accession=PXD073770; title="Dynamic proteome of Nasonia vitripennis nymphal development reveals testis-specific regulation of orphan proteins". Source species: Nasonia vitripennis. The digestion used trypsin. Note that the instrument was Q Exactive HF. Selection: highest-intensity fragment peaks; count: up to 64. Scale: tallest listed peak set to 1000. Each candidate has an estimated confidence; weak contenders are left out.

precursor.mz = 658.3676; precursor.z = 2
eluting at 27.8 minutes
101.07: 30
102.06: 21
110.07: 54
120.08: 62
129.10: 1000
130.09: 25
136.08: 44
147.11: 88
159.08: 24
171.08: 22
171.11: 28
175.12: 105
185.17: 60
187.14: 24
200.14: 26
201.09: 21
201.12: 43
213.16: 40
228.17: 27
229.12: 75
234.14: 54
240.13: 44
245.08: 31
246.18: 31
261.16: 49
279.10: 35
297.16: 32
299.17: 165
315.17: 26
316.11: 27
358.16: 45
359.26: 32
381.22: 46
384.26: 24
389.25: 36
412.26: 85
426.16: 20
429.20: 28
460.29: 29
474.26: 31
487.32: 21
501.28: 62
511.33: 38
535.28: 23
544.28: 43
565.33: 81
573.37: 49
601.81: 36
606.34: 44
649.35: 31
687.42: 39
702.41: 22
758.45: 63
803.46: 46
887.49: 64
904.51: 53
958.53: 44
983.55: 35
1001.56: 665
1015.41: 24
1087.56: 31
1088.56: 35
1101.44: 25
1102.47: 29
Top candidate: GEKPTTEISVVR
Estimated confidence: 0.99
Formula: C56H98N16O20; Matched intensity: 31%; Cleavages seen: 8 of 11; Residues whose order the peaks leave open: G1-E2, S9-V11
Peaks accounted for:
101.07: 30 = ?
102.06: 21 = E immonium
110.07: 54 = ?
120.08: 62 = ?
129.10: 1000 = ?
130.09: 25 = ?
136.08: 44 = ?
147.11: 88 = ?
159.08: 24 = a2
171.08: 22 = ?
171.11: 28 = ?
175.12: 105 = y1
185.17: 60 = ?
187.14: 24 = ?
200.14: 26 = ?
201.09: 21 = ?
201.12: 43 = ?
213.16: 40 = ?
228.17: 27 = ?
229.12: 75 = ?
234.14: 54 = ?
240.13: 44 = ?
245.08: 31 = ?
246.18: 31 = ?
261.16: 49 = ?
279.10: 35 = ?
297.16: 32 = b3-H2O
299.17: 165 = ?
315.17: 26 = b3
316.11: 27 = ?
358.16: 45 = ?
359.26: 32 = ?
381.22: 46 = ?
384.26: 24 = ?
389.25: 36 = ?
412.26: 85 = ?
426.16: 20 = ?
429.20: 28 = int. PTTE
460.29: 29 = y4
474.26: 31 = ?
487.32: 21 = ?
501.28: 62 = y9^2+
511.33: 38 = ?
535.28: 23 = ?
544.28: 43 = ?
565.33: 81 = y10^2+
573.37: 49 = y5
601.81: 36 = ?
606.34: 44 = ?
649.35: 31 = ?
687.42: 39 = ?
702.41: 22 = y6
758.45: 63 = ?
803.46: 46 = y7
887.49: 64 = y8-NH3
904.51: 53 = y8
958.53: 44 = ?
983.55: 35 = y9-H2O
1001.56: 665 = y9
1015.41: 24 = ?
1087.56: 31 = ?
1088.56: 35 = ?
1101.44: 25 = ?
1102.47: 29 = ?